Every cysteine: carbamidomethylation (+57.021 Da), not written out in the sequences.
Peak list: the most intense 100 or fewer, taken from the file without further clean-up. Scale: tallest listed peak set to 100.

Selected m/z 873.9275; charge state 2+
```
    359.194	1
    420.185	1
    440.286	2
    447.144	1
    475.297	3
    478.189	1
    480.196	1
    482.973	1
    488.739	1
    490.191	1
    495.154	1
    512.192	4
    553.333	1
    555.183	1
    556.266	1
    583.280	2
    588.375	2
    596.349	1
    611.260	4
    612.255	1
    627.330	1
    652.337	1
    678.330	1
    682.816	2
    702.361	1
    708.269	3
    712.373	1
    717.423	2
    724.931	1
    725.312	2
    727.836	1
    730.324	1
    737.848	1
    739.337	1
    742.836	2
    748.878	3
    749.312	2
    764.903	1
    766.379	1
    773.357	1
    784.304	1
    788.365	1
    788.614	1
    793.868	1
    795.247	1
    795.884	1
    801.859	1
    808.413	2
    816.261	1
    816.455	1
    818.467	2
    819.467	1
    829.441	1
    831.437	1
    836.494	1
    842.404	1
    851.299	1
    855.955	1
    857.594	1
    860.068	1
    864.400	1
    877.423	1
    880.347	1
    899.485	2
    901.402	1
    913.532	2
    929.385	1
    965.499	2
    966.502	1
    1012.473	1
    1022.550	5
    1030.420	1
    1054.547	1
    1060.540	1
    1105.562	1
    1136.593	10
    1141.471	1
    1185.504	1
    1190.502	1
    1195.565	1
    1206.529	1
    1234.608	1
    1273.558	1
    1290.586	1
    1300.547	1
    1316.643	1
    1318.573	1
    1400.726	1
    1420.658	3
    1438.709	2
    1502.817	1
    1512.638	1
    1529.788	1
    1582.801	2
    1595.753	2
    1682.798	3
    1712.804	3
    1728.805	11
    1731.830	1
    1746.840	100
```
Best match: YSNM[+15.9949]VNGFTELNLTK
Confidence: 90%
Other candidates: none in contention
Modifications: oxidation on M4
Formula: C76H119N19O26S
Monoisotopic mass: 1745.8294 Da
Bond coverage: 8 of 14
Measured neutral mass: 1745.840 Da
Order not fixed by the main ion series: Y1-S2, N3-M4, G7-F8, N12-K15
Assigned peaks: 475.30 y4, 495.15 b4-NH3, 512.19 b4, 588.38 y5, 611.26 b5, 708.27 b6-NH3, 717.42 y6, 748.88 y13^2, 818.47 y7, 819.47 y7 isotope, 929.39 b8, 1022.55 y9, 1030.42 b9, 1136.59 y10, 1141.47 b10-H2O, 1746.84 precursor

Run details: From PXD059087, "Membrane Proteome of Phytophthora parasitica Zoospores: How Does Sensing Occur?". Species: Phytophthora nicotianae. Digestion protease: trypsin. For these measurements the instrument was timsTOF Pro.